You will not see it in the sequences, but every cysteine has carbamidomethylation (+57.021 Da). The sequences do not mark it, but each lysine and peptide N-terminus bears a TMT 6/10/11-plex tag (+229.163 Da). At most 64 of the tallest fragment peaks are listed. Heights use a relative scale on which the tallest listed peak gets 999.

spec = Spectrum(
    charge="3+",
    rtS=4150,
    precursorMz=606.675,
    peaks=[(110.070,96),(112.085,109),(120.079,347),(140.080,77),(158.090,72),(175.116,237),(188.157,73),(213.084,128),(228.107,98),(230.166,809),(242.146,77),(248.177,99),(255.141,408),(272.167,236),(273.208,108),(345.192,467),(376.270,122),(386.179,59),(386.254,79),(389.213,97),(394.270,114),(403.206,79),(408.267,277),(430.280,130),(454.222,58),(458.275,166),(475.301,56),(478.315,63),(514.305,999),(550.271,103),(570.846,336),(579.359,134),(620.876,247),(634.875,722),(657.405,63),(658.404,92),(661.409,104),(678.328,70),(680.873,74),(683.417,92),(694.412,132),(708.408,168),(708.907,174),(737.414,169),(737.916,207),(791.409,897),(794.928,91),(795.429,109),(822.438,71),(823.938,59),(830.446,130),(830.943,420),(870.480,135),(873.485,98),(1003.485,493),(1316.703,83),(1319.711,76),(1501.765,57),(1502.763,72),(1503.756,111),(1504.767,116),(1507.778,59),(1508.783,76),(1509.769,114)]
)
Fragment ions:
* 175.116 = y1 +R
* 272.167 = y2 +P
* 403.206 = y3 +M
* 550.271 = y4 +F
* 678.328 = y5 +Q
* 791.409 = y6 +L
* 1003.485 = y8 +PD
* 680.873 = y9++ +K
* 737.414 = y10++ +I
* 345.192 = b1 +D
* 458.275 = b2 +I
* 408.267 = b3++ +K
* 514.305 = b5++ +PD
* 570.846 = b6++ +L
* 634.875 = b7++ +Q
* 708.408 = b8++ +F
* 158.090 = y1-NH3
* 255.141 = y2-NH3
* 386.179 = y3-NH3
* 430.280 = a2
* 213.084 = internal PD
* 242.146 = internal LQ
* 389.213 = internal LQF
* 454.222 = internal PDLQ
* 683.417 = internal IKPD
* 112.085 = imm(R-NH3)
* 120.079 = imm(F)
* 230.166 = whole tag
* 708.907 = b8++ isotope
* 737.916 = y10++ isotope
Shortlist:
1. DIKPDLQFMPR, 99%
Mods: only the fixed ones
Formula: C77[13C]8H138N18[15N]2O21S
Monoisotopic mass: 1817.0275 Da
Cleavages seen: 9 of 10
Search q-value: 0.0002
Source protein: Cadherin-8 (Cdh8, P97291)
Taxon: Mus musculus
Observed mass: 1817.003 Da
Order taken from the database: P4-D5

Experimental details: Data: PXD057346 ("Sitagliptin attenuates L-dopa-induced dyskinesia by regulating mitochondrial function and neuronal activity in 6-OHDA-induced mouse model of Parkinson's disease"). The sample was obtained from Mus musculus. Experimental condition: run type: fraction series; material: striatum; mixed conditions: vehicle + L-dopa and sitagliptin + L-dopa; fraction: fraction 11. Proteins were proteolysed with trypsin. Instrument and fragmentation method: Orbitrap Exploris 240, HCD.